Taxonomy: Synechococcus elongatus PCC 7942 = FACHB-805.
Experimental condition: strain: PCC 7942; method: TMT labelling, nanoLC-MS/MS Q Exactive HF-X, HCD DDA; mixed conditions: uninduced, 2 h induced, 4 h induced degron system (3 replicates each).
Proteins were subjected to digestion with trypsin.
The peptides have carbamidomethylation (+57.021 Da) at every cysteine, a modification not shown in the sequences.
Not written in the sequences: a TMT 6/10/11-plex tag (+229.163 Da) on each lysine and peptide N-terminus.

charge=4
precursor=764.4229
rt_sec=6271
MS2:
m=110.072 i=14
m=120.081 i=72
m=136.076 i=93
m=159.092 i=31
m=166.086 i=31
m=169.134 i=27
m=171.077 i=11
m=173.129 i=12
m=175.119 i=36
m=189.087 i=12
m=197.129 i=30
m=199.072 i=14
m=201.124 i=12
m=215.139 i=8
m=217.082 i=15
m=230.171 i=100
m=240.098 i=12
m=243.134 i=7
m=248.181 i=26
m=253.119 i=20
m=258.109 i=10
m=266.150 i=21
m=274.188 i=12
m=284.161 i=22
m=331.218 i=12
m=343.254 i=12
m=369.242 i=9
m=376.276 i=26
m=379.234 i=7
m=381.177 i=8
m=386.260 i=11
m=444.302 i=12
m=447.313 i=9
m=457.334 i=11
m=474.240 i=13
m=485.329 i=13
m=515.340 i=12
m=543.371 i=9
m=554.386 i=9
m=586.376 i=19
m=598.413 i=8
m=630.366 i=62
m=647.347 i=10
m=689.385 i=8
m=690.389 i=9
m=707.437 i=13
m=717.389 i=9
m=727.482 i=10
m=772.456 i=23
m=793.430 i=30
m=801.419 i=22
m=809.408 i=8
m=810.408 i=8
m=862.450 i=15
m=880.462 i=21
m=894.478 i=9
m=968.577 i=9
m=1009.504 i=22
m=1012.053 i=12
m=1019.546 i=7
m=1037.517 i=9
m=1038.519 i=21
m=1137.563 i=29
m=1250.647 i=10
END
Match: TIADYSEQIWEVKPVPVSLSTSF (90%)
Modifications: only the fixed ones | Chemical formula: C136[13C]8H222N28[15N]2O42 | Theoretical neutral mass: 3053.6367 Da | Intensity explained: 54% | Precursor neutral mass: 3053.662 Da | Order not shown by the fragments: W10-T21
What each peak is:
y1 +F	166.086
y2 +S	253.119
b1 +T	331.218
b2 +I	444.302
b3 +A	515.340
b4 +D	630.366
b5 +Y	793.430
b6 +S	880.462
b7 +E	1009.504
b8 +Q	1137.563
b9 +I	1250.647
b6-H2O	862.450
int PVS-H2O	266.150
int PVS	284.161
int VKP	554.386
int EVK	586.376
int WEVK	772.456
Imm-F	120.081
Imm-Y	136.076
Imm-W	159.092
tag ion	230.171